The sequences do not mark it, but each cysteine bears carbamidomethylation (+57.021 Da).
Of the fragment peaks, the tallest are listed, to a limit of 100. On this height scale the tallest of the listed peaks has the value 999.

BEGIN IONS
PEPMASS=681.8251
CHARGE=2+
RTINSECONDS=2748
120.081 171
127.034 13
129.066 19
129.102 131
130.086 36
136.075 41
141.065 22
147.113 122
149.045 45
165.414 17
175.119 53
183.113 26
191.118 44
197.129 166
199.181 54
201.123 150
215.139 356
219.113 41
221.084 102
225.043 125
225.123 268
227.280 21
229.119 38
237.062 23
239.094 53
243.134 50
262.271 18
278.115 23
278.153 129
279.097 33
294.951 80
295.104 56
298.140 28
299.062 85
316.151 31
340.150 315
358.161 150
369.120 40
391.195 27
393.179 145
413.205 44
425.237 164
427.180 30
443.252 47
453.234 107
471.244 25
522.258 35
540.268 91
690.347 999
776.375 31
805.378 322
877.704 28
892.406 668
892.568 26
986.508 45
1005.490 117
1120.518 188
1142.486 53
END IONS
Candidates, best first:
1. ELDLSDPSLDMK | 99%
PTMs: none
Chemical formula: C57H95N13O23S
Monoisotopic mass: 1361.6384 Da
Precursor error: -2.1 ppm
Bond coverage: 8 of 11
Observed mass: 1361.636 Da
Ion assignments: y1 147.113 | y2 278.153 | y3 393.179 | y6 690.347 | y7 805.378 | y8 892.406 | y9 1005.490 | y10 1120.518 | b2 243.134 | b3 358.161 | b4 471.244 | y1-18 129.102 | y1-17 130.086 | b2-18 225.123 | b3-18 340.150 | b4-18 453.234 | b5-18 540.268 | a2 215.139 | a4 443.252 | internal LS-18 183.113 | internal LS 201.123 | internal LD 229.119 | internal DLS-18 298.140 | internal DLS 316.151 | internal LSDP 413.205

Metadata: Sample source (organism): Homo sapiens. Method used for fragmentation: HCD.